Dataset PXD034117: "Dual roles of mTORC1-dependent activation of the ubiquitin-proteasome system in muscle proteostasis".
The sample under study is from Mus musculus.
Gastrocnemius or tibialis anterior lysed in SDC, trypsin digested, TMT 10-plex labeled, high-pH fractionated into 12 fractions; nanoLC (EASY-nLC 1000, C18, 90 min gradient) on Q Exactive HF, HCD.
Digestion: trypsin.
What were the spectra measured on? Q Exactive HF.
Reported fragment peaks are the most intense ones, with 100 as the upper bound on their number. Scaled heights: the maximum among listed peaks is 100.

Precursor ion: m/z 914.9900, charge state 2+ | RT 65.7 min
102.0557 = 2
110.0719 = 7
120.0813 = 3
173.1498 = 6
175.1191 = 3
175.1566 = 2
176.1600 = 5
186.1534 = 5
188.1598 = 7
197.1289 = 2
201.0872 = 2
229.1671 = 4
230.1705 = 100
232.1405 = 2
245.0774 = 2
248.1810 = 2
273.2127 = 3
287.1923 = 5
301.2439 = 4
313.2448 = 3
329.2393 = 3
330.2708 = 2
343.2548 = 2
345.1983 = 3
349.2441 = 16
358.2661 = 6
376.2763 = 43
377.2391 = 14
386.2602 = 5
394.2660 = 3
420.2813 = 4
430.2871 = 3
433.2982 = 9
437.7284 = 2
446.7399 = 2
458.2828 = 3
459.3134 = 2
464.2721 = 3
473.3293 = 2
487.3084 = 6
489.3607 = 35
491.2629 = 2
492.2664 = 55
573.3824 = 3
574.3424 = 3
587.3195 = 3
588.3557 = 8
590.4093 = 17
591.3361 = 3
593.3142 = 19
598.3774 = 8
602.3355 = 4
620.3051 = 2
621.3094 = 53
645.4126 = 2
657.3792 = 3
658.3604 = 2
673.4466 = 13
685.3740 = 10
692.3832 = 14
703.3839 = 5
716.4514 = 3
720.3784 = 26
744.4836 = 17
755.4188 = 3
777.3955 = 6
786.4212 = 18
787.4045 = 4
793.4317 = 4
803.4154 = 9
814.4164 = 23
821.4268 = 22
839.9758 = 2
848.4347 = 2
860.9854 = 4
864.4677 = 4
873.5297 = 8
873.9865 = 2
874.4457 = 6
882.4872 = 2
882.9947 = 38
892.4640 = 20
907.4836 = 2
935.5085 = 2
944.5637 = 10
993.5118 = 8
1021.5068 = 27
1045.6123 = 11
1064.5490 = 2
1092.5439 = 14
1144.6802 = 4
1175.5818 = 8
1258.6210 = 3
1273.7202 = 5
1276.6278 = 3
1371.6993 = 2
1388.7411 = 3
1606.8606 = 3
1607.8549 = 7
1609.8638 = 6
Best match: [TMT6plex]-FDEVTAEAM[Oxidation]TLK[TMT6plex] [90%]
Mods: a TMT 6/10/11-plex tag on the N-terminus, oxidation on M9 and a TMT 6/10/11-plex tag on K12; Molecular formula: C75[13C]8H135N15[15N]2O26S; Theoretical neutral mass: 1827.9694 Da; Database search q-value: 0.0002; Organism: Mus musculus; Neutral mass: 1827.965 Da; Order not shown by the fragments: none
Identified fragments:
102.06  imm E
120.08  imm F
201.09  int. AE
230.17  whole tag
245.08  int. DE
349.24  a1
358.27  y1-H2O
376.28  y1
377.24  b1
464.27  a2
489.36  y2
492.27  b2
573.38  y3-NH3
590.41  y3
593.31  a3
621.31  b3
673.45  y4-CH4SO
692.38  a4
720.38  b4
744.48  y5-CH4SO
793.43  a5
803.42  b5-H2O
821.43  b5
864.47  a6
873.53  y6-CH4SO
874.45  b6-H2O
882.99  prec-CH4SO++
892.46  b6
944.56  y7-CH4SO
993.51  a7
1021.51  b7
1045.61  y8-CH4SO
1064.55  a8
1092.54  b8
1144.68  y9-CH4SO
1175.58  b9-CH4SO
1273.72  y10-CH4SO
1276.63  b10-CH4SO